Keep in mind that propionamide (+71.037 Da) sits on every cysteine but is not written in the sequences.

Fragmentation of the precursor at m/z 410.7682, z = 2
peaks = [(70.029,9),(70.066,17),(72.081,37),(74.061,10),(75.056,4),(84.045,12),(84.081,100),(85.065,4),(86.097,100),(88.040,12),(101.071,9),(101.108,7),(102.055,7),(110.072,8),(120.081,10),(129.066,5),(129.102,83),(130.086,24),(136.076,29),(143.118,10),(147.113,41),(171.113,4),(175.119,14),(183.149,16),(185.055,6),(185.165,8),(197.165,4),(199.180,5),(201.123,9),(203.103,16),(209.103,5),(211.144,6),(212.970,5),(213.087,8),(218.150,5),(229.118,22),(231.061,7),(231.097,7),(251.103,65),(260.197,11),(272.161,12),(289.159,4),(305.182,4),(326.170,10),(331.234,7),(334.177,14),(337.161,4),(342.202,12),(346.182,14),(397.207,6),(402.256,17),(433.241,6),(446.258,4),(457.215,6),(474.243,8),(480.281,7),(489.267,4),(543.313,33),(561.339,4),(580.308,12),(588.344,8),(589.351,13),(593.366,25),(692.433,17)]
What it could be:
* KVLGYIK: 98%
Cleavages seen: 5 of 6
Protein match: Aldehyde dehydrogenase, mitochondrial (ALDH2, P20000)
Protein positions: 372-378
Neutral mass: 819.522 Da
Order not fixed by the main ion series: G4-Y5
Fragment ions: 72.08 = imm. V; 84.08 = imm. K-17; 86.10 = imm. L/I; 101.11 = a(1); 129.10 = y(1)-18; 130.09 = y(1)-17; 136.08 = imm. Y; 147.11 = y(1); 211.14 = b(2)-17; 260.20 = y(2); 334.18 = int LGY; 402.26 = precursor-17^2+; 433.24 = int VLGY; 480.28 = y(4); 561.34 = b(5); 593.37 = y(5); 692.43 = y(6)

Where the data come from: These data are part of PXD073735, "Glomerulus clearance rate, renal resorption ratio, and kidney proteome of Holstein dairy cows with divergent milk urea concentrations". The sample under study is from Bos taurus. Experimental condition: strain: German Holstein; material: kidney cortex and medulla; medium: total mixed ration, 15% crude protein. The peptides result from digestion with trypsin. The spectra were recorded on Q Exactive HF.